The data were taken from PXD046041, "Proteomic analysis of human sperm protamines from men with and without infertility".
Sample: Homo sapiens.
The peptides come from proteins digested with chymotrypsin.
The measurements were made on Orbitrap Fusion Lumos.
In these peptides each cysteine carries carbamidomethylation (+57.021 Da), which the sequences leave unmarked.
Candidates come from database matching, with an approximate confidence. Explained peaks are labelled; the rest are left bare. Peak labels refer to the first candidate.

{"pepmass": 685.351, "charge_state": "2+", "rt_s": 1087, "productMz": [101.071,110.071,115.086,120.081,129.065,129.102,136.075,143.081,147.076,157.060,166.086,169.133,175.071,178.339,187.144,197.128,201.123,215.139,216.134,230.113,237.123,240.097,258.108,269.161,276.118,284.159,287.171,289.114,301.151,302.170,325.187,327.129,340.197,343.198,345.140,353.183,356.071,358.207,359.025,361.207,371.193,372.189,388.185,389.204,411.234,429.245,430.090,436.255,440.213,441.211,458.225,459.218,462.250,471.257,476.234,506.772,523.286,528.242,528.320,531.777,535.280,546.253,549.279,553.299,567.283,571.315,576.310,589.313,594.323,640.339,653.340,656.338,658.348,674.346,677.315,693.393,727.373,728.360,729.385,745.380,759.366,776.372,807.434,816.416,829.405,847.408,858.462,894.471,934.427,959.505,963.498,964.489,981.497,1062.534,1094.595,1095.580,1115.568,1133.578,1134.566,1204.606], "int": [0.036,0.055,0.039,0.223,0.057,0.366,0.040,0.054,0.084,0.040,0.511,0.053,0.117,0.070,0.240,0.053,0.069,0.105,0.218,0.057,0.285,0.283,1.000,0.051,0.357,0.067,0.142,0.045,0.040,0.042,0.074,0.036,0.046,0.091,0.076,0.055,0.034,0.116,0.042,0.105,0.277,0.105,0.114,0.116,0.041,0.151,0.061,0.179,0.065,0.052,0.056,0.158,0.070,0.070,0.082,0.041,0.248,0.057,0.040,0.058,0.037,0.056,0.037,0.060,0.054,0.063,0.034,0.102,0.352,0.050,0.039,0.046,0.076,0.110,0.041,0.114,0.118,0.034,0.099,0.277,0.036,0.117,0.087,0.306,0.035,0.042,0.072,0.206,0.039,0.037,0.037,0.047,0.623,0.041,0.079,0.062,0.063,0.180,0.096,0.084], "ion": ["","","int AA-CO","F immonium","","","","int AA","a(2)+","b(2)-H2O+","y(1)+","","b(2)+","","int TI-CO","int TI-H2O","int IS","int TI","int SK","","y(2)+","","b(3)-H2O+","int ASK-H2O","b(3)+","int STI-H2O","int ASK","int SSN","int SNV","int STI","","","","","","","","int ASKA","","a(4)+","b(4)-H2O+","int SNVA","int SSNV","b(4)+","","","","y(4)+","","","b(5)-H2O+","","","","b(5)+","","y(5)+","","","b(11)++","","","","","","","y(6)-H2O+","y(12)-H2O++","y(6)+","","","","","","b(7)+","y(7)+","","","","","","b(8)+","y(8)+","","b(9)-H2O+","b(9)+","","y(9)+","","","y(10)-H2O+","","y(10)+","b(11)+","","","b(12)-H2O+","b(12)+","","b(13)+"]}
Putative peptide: SSTISSNVASKAAF 0.99
Chemical formula: C58H96N16O22 | Share of listed intensity explained: 64% | Backbone bonds with an ion: 12 of 13 | Neutral mass: 1368.687 Da | Cleavage: one end was not made by the enzyme | Order not shown by the fragments: none